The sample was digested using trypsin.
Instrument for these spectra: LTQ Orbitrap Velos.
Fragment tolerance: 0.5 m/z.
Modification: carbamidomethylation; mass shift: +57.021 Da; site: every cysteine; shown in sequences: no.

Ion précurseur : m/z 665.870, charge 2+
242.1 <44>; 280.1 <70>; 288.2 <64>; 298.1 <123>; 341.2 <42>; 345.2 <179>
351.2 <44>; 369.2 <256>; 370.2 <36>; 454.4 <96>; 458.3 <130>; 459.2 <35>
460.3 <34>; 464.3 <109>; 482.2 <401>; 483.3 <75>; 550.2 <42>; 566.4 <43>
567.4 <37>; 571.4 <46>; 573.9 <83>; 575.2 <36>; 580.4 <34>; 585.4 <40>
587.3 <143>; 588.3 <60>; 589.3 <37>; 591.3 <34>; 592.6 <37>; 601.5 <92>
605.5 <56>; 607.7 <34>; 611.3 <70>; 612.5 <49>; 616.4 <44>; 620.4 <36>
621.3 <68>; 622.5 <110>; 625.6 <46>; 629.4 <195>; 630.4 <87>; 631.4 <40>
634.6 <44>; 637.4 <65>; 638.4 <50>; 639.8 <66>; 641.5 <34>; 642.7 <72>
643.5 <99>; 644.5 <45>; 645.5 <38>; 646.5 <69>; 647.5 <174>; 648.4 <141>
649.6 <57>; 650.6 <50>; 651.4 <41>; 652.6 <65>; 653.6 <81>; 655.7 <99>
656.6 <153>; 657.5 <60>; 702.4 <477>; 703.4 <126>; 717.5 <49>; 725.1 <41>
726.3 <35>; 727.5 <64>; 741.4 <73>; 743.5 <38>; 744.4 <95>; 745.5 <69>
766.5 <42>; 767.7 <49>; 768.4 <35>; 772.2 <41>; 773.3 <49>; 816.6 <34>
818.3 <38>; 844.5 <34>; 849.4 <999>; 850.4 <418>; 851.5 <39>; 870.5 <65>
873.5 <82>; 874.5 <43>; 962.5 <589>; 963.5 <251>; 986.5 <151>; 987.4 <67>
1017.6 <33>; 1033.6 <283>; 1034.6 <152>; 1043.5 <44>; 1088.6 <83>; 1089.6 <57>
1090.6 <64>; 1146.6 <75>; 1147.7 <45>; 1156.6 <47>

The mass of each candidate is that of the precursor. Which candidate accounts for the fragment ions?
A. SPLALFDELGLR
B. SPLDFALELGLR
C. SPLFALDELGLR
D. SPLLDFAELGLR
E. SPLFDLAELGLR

Option A: SPLALFDELGLR. Matches (b and y ions) = 21 for A, 16 for B, 17 for C, 15 for D and 14 for E.

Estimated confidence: 0.99
Fragment assignments: 280.1 b3-H2O; 288.2 y2; 298.1 b3; 341.2 a4; 345.2 y3; 351.2 b4-H2O; 369.2 b4; 370.2 b4 iso1; 458.3 y4; 459.2 y4 iso1; 464.3 b5-H2O; 482.2 b5; 483.3 b5 iso1; 573.9 y10++; 587.3 y5; 588.3 y5 iso1; 611.3 b6-H2O; 622.5 y11++; 629.4 b6; 630.4 b6 iso1; 702.4 y6; 703.4 y6 iso1; 744.4 b7; 849.4 y7; 850.4 y7 iso1; 873.5 b8; 874.5 b8 iso1; 962.5 y8; 963.5 y8 iso1; 986.5 b9; 987.4 b9 iso1; 1033.6 y9; 1034.6 y9 iso1; 1043.5 b10; 1146.6 y10; 1147.7 y10 iso1; 1156.6 b11